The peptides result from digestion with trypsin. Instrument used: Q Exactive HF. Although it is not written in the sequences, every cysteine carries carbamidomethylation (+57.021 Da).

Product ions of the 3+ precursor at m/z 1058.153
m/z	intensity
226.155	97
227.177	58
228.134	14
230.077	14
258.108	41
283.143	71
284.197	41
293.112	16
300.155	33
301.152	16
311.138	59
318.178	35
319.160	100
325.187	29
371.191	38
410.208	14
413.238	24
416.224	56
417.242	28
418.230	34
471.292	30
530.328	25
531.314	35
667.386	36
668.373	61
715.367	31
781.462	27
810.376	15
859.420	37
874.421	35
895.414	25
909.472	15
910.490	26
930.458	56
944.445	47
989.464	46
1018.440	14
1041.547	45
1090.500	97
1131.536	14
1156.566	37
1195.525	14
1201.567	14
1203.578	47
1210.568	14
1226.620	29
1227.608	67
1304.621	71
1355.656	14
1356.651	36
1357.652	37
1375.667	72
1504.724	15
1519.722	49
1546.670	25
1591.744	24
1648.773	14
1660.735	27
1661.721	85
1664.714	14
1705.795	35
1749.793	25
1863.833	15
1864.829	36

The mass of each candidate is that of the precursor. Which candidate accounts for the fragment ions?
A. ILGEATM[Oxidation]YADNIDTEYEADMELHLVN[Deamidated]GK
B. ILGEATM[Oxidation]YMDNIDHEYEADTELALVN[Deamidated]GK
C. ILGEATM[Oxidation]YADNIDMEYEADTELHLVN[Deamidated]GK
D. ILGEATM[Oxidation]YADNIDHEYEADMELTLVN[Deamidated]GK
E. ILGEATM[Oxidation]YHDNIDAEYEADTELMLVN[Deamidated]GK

Candidate A, ILGEATM[Oxidation]YADNIDTEYEADMELHLVN[Deamidated]GK.

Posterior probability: 85%
Assigned peaks: 227.177 -> b2, 258.108 -> internal-GEA, 284.197 -> b3, 300.155 -> internal-LGE, 301.152 -> y3-H2O, 319.160 -> y3, 371.191 -> internal-LGEA, 413.238 -> b4, 418.230 -> y4, 531.314 -> y5, 668.373 -> y6, 781.462 -> y7, 895.414 -> b8, 910.490 -> y8, 989.464 -> y17++, 1041.547 -> y9, 1131.536 -> b11-CH4SO, 1156.566 -> y10, 1195.525 -> b11, 1210.568 -> y11-NH3, 1227.608 -> y11, 1356.651 -> y12, 1357.652 -> y12 13C, 1519.722 -> y13, 1648.773 -> y14, 1749.793 -> y15, 1864.829 -> y16